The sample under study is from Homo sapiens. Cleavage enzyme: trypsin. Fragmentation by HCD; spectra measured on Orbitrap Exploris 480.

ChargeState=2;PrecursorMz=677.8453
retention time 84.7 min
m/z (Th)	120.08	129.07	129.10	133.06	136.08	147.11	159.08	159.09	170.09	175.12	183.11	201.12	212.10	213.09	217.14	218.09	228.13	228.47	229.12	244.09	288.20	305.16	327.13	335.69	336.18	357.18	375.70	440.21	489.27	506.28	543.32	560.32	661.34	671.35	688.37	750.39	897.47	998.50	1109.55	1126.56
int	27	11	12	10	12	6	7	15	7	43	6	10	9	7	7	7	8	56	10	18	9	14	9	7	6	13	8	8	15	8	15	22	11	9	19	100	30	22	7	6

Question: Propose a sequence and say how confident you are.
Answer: LDQTFPFSLMR (99%)

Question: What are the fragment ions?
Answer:
* 120.08 = imm. F
* 175.12 = y(1)
* 201.12 = a(2)
* 229.12 = b(2)
* 244.09 = int(DQ)
* 375.70 = y(6)^2
* 440.21 = b(4)-H2O
* 506.28 = y(4)
* 750.39 = y(6)
* 897.47 = y(7)
* 998.50 = y(8)
* 1109.55 = y(9)-NH3
* 1126.56 = y(9)

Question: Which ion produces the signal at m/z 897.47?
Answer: The ion y(7) accounts for m/z 897.47: the last 7 residues (FPFSLMR), charge 1+.

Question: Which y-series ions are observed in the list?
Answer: y1, y4, y6, y7, y8 and y9.